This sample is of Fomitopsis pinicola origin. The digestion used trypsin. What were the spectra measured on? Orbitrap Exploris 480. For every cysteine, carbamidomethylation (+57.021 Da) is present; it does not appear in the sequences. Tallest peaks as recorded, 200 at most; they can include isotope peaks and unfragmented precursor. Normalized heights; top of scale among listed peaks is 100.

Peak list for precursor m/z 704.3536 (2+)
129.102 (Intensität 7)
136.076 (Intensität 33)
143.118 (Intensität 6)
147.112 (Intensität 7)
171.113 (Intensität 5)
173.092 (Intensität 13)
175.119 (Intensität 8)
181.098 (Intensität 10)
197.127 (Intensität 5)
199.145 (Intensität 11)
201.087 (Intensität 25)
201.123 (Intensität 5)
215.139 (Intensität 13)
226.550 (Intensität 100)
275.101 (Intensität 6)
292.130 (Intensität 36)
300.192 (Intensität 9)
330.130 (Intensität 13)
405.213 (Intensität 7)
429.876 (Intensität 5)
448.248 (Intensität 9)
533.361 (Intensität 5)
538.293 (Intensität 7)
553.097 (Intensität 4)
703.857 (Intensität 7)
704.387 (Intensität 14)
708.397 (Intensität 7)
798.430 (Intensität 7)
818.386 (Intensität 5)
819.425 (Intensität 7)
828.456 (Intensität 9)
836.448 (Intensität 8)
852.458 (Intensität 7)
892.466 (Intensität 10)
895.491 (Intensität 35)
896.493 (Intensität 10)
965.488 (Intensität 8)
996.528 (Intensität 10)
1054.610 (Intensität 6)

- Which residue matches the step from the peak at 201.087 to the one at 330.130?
  The gap amounts to 129.043; the matching residue is glutamate (E) at residue mass 129.043.

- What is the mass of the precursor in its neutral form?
  1406.693 Da = 2 × (m/z − 1.00728).

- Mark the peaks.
  * 147.112 = y1 +K
* 538.293 = y4 +EYV
* 708.397 = y6 +AV
* 836.448 = y7 +Q
* 965.488 = y8 +E
* 201.087 = b2 +AE
* 330.130 = b3 +E
* 129.102 = y1-18
* 819.425 = y7-17
* 173.092 = a2
* 136.076 = Imm-Y

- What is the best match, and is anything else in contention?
  AEEIEQAVEYVK (0.99)

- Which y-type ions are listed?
  y1, y4, y6, y7 and y8.